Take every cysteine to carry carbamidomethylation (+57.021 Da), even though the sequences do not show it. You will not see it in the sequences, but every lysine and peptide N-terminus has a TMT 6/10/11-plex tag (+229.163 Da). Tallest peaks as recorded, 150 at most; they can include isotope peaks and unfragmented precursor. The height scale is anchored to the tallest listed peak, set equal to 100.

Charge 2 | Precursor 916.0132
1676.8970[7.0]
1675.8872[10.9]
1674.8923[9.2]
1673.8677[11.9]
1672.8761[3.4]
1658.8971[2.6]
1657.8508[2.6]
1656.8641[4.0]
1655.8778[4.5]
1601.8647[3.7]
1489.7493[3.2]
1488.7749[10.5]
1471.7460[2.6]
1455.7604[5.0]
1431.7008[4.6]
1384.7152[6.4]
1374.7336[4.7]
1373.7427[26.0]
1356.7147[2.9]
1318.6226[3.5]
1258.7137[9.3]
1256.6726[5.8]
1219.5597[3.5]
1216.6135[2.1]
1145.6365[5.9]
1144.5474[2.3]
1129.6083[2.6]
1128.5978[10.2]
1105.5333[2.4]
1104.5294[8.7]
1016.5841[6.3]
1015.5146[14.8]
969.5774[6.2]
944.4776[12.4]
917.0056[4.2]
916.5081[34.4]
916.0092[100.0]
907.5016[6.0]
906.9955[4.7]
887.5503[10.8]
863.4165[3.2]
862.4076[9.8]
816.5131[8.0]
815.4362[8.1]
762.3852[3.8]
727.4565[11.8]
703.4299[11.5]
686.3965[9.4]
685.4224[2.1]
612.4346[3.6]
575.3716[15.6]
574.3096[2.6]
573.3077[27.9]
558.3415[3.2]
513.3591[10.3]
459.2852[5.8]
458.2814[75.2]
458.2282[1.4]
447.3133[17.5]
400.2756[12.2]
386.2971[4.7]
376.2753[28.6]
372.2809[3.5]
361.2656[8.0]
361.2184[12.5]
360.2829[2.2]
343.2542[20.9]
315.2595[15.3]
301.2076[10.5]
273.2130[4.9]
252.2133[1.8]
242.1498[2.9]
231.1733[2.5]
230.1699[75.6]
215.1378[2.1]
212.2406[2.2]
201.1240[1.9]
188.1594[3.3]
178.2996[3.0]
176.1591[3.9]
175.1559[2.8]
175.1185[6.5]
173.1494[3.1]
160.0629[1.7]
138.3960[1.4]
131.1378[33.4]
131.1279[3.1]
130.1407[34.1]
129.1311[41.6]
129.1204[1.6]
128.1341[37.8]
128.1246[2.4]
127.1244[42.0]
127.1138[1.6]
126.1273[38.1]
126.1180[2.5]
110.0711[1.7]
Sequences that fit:
#1 LN[+0.9840]DLEEALQQAK - 0.99
Formula: C74[13C]8H137N17[15N]2O27
Calculated mass: 1830.0140 Da
Cleavages seen: 11 of 11
From protein: Keratin, type II cytoskeletal 2 epidermal (KRT2, P35908)
Position in protein: 442-453
Species: Homo sapiens
Peak assignments: reporter 126.1180, reporter 126.1273, reporter 127.1244, reporter 128.1246, reporter 128.1341, reporter 129.1311, reporter 130.1407, reporter 131.1378, tag ion 230.1699, tag ion iso1 231.1733, LQ internal 242.1498, a1 315.2595, b1 343.2542, y1 376.2753, y2 447.3133, b2 458.2814, b2 iso1 459.2852, y3-NH3 558.3415, b3 573.3077, b3 iso1 574.3096, y3 575.3716, y4-H2O 685.4224, b4 686.3965, y4 703.4299, b5 815.4362, y5 816.5131, y6 887.5503, parent-NH3^2 907.5016, parent^2 916.0092, parent^2 iso1 916.5081, parent^2 iso2 917.0056, b6 944.4776, b7 1015.5146, y7 1016.5841, b8 1128.5978, b8 iso1 1129.6083, y8 1145.6365, y9 1258.7137, y10-NH3 1356.7147, y10 1373.7427, b10 1384.7152, b11 1455.7604, y11-NH3 1471.7460, y11 1488.7749

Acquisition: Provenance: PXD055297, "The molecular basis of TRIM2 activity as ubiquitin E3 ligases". The study's record names Homo sapiens and Mus musculus. The digesting enzyme was trypsin. Precursors were fragmented using HCD.